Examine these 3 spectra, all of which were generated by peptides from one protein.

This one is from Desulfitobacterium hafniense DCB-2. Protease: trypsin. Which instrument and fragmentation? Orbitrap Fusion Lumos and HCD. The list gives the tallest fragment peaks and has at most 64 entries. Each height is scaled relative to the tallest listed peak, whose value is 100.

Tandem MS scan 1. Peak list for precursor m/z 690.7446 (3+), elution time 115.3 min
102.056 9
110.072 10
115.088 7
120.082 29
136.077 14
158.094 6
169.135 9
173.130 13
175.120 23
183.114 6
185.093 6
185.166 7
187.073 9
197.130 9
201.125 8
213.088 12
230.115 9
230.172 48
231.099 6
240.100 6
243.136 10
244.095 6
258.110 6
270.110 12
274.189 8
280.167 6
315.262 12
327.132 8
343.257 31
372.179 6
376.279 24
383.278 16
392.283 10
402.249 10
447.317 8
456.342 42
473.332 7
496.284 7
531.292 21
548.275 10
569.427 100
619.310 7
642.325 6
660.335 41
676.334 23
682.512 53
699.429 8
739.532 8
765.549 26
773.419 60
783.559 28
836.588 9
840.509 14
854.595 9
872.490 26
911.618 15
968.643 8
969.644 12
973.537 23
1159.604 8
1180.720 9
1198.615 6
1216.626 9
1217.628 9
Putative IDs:
  [+229.1629]-ILLITAGGETVLEEQVR: high, 99%
Annotated peaks: 569.43 b3 | 773.42 y6 | 682.51 b4 | 230.17 tag ion | 456.34 b2 | 660.34 y5 | 343.26 b1 | 783.56 b5 | 765.55 b5-H2O | 872.49 y7 | 973.54 y8 | 175.12 y1 | 531.29 y4 | 911.62 b7 | 173.13 internal TV-CO | 213.09 internal ET-H2O | 315.26 a1 | 243.14 internal LE | 402.25 y3 | 1180.72 b10-H2O | 836.59 b6-H2O | 1217.63 y11 iso1 | 854.60 b6 | 187.07 internal GE | 1216.63 y11 | 230.12 internal TAG | 102.06 imm(E) | 968.64 b8 | 201.13 internal TV | 274.19 y2 | 1159.60 y10 | 244.10 internal GGE | 258.11 internal EQ | 240.10 internal EQ-H2O | 183.11 internal TV-H2O | 231.10 internal ET | 642.33 y5-H2O | 158.09 y1-NH3 | 372.18 internal LEE | 1198.62 y11-H2O

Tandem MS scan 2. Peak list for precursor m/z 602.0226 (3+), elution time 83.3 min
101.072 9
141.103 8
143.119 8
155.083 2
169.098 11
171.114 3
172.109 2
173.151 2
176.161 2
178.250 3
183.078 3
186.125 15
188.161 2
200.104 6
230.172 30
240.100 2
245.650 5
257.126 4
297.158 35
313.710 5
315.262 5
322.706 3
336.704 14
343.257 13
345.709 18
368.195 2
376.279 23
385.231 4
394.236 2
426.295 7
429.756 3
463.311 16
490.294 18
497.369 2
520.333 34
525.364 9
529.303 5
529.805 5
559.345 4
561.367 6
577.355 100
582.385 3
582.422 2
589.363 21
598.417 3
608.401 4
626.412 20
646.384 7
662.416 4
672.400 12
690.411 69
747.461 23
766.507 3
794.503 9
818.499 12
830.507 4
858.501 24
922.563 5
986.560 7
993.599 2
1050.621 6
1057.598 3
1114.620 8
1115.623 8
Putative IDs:
  [+229.1629]-LM[+15.9949]VTPAQAGLGGSK[+229.1629]: high, 99%
Annotated peaks: 577.36 y4 | 690.41 b4 | 297.16 internal PAQ | 520.33 y3 | 230.17 tag ion | 858.50 b6 | 376.28 y1 | 747.46 y6 | 589.36 b3 | 626.41 b4-CH4SO | 490.29 b2 | 463.31 y2 | 343.26 b1 | 672.40 b4-H2O | 818.50 y7 | 169.10 internal PA | 101.07 imm(Q) | 794.50 b6-CH4SO | 525.36 b3-CH4SO | 141.10 internal PA-CO | 1115.62 b9 iso1 | 1114.62 b9 | 143.12 internal GL-CO | 426.30 b2-CH4SO | 986.56 b7 | 561.37 a3 | 200.10 internal AQ | 1050.62 b9-CH4SO | 315.26 a1 | 922.56 b7-CH4SO | 559.35 y4-H2O | 257.13 internal QAG | 662.42 a4 | 830.51 a6 | 171.11 internal GL | 1057.60 b8 | 368.20 internal PAQA | 993.60 b8-CH4SO | 172.11 internal AQ-CO

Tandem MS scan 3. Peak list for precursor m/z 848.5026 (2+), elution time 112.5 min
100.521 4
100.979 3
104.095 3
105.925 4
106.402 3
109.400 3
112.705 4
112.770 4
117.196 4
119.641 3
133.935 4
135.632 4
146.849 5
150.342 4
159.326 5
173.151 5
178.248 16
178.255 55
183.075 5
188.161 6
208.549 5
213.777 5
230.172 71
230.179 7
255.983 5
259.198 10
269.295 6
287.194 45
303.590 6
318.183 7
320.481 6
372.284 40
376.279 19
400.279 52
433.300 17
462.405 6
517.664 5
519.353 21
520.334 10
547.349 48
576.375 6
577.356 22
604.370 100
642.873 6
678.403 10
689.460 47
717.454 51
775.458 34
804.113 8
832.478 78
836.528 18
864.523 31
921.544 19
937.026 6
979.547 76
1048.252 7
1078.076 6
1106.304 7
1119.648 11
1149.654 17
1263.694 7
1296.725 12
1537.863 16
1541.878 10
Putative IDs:
  [+229.1629]-GLFGIFGPTGSGK[+229.1629]: high, 99%
Annotated peaks: 604.37 b4 | 832.48 y7 | 979.55 y8 | 230.17 tag ion | 400.28 b2 | 717.45 b5 | 547.35 b3 | 689.46 a5 | 287.19 b1 | 372.28 a2 | 775.46 y6 | 864.52 b6 | 577.36 y4 | 519.35 a3 | 376.28 y1 | 921.54 b7 | 836.53 a6 | 433.30 y2 | 1149.65 y10 | 1296.73 y11 | 1119.65 b9 | 520.33 y3 | 678.40 y5 | 259.20 a1 | 1263.69 b11 | 318.18 internal LFG | 576.38 a4

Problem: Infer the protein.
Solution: Nuclease SbcCD subunit C (Dhaf_0760, B8FW38).

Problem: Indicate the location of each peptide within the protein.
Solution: GLFGIFGPTGSGK (29-41), ILLITAGGETVLEEQVR (109-125), LMVTPAQAGLGGSK (1146-1159).

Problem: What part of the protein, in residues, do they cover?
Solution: Coverage = 44/1165 residues = 4%.